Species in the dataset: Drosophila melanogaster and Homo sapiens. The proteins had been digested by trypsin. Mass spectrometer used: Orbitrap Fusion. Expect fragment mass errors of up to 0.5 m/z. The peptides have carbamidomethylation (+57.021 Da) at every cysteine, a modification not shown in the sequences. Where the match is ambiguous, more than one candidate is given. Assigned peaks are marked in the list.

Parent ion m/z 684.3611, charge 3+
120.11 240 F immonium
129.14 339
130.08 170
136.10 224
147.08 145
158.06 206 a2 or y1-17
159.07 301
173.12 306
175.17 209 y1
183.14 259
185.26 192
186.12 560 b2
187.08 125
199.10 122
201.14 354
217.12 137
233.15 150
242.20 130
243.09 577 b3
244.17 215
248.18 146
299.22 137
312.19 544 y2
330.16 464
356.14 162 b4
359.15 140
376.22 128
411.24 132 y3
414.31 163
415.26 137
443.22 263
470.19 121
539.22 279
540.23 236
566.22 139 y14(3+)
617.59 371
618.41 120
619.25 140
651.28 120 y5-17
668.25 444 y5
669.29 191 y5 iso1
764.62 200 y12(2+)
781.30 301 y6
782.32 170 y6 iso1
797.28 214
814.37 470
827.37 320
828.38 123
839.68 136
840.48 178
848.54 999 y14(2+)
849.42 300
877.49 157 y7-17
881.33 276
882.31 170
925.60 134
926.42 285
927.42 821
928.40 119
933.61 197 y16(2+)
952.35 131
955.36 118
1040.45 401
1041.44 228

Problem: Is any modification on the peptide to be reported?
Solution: No, none.

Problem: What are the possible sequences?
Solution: NAGLPAKDFENLLQEVHR [firm]